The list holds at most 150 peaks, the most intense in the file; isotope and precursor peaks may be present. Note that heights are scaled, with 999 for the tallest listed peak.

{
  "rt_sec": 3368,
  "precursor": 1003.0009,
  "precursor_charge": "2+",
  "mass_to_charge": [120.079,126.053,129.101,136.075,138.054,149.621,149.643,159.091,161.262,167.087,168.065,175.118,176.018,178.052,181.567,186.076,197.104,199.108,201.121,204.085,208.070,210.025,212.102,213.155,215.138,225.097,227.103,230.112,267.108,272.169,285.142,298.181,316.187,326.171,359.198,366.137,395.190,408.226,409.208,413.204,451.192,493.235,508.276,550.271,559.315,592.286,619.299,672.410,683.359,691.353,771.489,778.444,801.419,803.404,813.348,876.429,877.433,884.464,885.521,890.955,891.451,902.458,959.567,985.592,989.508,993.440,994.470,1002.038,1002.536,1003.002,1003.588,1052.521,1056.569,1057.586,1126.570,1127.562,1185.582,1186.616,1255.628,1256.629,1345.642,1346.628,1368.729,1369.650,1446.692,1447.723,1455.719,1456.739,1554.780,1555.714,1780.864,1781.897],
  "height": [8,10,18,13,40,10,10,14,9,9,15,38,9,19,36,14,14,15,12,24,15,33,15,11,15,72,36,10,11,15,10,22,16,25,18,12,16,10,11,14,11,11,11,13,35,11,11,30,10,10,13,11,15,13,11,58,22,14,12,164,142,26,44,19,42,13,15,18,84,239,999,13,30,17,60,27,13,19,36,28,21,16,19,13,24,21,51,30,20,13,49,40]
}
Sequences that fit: {"SHPEVSIEHLGQVVQCSR": "99%"}
Matched intensity: 28% | Bond coverage: 11 of 17 | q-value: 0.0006 | Protein: Mucin-5AC (MUC5AC, P98088) | Order not shown by the fragments: S1-H2, P3-E4, G11-Q12, V14-S17
Fragment annotation: y1+ = 175.118 | y5+ = 592.286 | y6+ = 691.353 | y8+ = 876.429 | y9+ = 989.508 | y10+ = 1126.570 | y11+ = 1255.628 | y12+ = 1368.729 | y13+ = 1455.719 | y14+ = 1554.780 | y16+ = 1780.864 | y16++ = 890.955 | b2+ = 225.097 | b4+ = 451.192 | b5+ = 550.271 | y7-H2O+ = 801.419 | y11-H2O++ = 619.299 | a2+ = 197.104 | precursor-NH3++ = 994.470 | internal-PEV = 326.171 | internal-PEVS = 413.204 | y8+ iso1 = 877.433 | y16++ iso1 = 891.451 | y11+ iso1 = 1256.629

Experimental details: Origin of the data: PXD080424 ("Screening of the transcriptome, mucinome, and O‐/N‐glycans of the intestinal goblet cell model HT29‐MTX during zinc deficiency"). Taxon: Homo sapiens. Proteolysis: trypsin. Instrument used: Orbitrap Eclipse. Fragmentation used: HCD.